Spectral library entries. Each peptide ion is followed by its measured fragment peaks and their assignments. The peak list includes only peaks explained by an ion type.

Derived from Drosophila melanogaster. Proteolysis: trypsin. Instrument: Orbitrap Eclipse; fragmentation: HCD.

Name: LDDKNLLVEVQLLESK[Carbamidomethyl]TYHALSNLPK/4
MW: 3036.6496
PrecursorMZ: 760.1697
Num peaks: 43
199.180 11 LL-CO internal
201.123 20 a2
211.108 12 b2-H2O
226.155 19 y2-H2O
227.175 10 LL internal
228.134 31 NL internal
229.118 28 b2
242.150 12 QL internal
244.165 99 y2
339.166 15 EVQ-H2O internal
341.218 15 NLL internal
357.177 10 EVQ internal
406.729 9 b7^2
520.785 27 b9^2
558.324 17 y5
570.321 11 b10^2
586.283 10 b5
634.346 12 b11^2
664.868 10 y11^2
671.407 11 y6
699.367 52 b6
708.383 42 y12^2
742.445 21 y7
763.899 20 y13-H2O^2
764.402 23 y13-H2O^2+i
772.906 51 y13^2
795.426 12 b7-NH3
812.450 71 b7
820.941 9 y14-NH3^2
821.438 12 y14-NH3^2+i
829.447 100 y14^2
879.500 25 y8
885.990 70 y15^2
911.517 52 b8
941.503 51 y16-NH3^2
950.018 35 y16^2
999.553 17 y17^2
1040.561 63 b9
1064.075 15 y18^2
1139.627 20 b10
1143.613 20 y10
1267.678 13 b11
1544.797 9 y13
Confidence: 90%

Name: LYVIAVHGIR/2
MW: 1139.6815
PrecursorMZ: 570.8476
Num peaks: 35
110.071 15 Imm-H
136.076 65 Imm-Y
143.118 9 AV-CO internal
157.133 5 IA-CO internal
158.092 5 y1-NH3
171.113 7 AV internal
175.119 39 y1
185.128 6 IA internal
185.165 15 VI-CO internal
213.160 10 VI internal
235.144 10 YV-CO internal
249.160 89 a2
263.139 8 YV internal
271.177 15 y2-NH3
277.155 92 b2
284.197 26 VIA internal
288.203 4 y2
308.172 5 AVH internal
326.698 8 y6^2
345.224 17 y3
376.223 28 b3
383.240 14 y7^2
432.774 11 y8^2
447.259 8 YVIA internal
465.256 7 y4-NH3
482.283 34 y4
514.305 5 y9^2
581.352 36 y5
635.364 5 y6-NH3
652.388 95 y6
659.407 5 b6
748.446 4 y7-NH3
765.472 100 y7
864.540 86 y8
1027.603 12 y9
Confidence: 99%

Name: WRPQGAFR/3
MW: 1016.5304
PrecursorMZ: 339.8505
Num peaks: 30
112.087 21 Imm-R-NH3
120.081 65 Imm-F
157.108 21 y1-H2O
158.093 22 y1-NH3
159.092 58 Imm-W
163.584 13 b2-NH3^2
175.119 60 y1
191.118 5 AF-CO internal
198.124 6 PQ-CO internal
219.113 4 AF internal
226.119 11 PQ internal
254.161 40 RP internal
283.141 4 PQG internal
305.161 24 y2-NH3
322.188 30 y2
326.162 51 b2-NH3
329.669 13 y6-NH3^2
338.183 11 y6^2
343.188 17 b2
354.178 4 PQGA internal
393.225 12 y3
407.720 37 y7-NH3^2
416.233 100 y7^2
433.220 6 y4-NH3
439.241 5 RPQG internal
450.246 63 y4
561.278 72 y5-NH3
578.305 36 y5
658.336 9 y6-NH3
675.357 40 y6
Confidence: 99%